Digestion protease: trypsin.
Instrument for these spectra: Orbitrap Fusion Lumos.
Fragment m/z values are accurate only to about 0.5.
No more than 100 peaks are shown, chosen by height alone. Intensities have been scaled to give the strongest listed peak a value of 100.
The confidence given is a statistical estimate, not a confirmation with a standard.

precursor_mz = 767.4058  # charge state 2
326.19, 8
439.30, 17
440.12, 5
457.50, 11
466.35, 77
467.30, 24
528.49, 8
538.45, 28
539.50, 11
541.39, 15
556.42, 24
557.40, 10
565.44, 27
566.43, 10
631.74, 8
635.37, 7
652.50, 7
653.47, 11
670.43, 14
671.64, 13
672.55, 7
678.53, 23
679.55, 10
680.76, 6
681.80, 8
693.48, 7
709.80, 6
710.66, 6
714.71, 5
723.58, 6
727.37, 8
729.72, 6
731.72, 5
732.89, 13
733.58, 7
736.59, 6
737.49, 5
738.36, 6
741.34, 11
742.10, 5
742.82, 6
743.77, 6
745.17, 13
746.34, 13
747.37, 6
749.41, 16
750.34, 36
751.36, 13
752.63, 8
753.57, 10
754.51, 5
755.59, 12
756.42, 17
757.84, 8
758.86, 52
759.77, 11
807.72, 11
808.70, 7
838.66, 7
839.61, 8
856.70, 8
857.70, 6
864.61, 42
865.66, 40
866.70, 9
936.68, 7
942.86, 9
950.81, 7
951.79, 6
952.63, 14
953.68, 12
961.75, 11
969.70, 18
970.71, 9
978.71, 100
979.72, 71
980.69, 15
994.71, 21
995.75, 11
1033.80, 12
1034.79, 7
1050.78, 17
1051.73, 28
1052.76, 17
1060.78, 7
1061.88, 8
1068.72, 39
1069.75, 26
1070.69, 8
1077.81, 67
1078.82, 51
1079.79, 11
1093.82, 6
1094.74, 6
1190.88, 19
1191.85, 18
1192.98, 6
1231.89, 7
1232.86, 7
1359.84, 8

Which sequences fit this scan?
- GGGTALVNGELVYQR (high, 99%)

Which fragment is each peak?
y3 = 466.35; y4 = 565.44; y5 = 678.53; y6 = 807.72; y7 = 864.61; y8 = 978.71; y9 = 1077.81; y10 = 1190.88; y11++ = 631.74; b6 = 457.50; b7 = 556.42; b8 = 670.43; b9 = 727.37; b10 = 856.70; b11 = 969.70; b12 = 1068.72; b13 = 1231.89; b14 = 1359.84; b5-H2O = 326.19; b6-H2O = 439.30; b7-H2O = 538.45; b8-H2O = 652.50; b8-NH3 = 653.47; b10-H2O = 838.66; b10-NH3 = 839.61; b11-NH3 = 952.63; b12-H2O = 1050.78; b12-NH3 = 1051.73; a7 = 528.49; precursor-H2O++ = 758.86; b6-H2O iso1 = 440.12; y3 iso1 = 467.30; b7-H2O iso1 = 539.50; b7 iso1 = 557.40; y4 iso1 = 566.43; y5 iso1 = 679.55; y6 iso1 = 808.70; b10 iso1 = 857.70; b11 iso1 = 970.71; y8 iso1 = 979.72; b12-NH3 iso1 = 1052.76; b12 iso1 = 1069.75; y9 iso1 = 1078.82; y10 iso1 = 1191.85

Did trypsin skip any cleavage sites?
None present.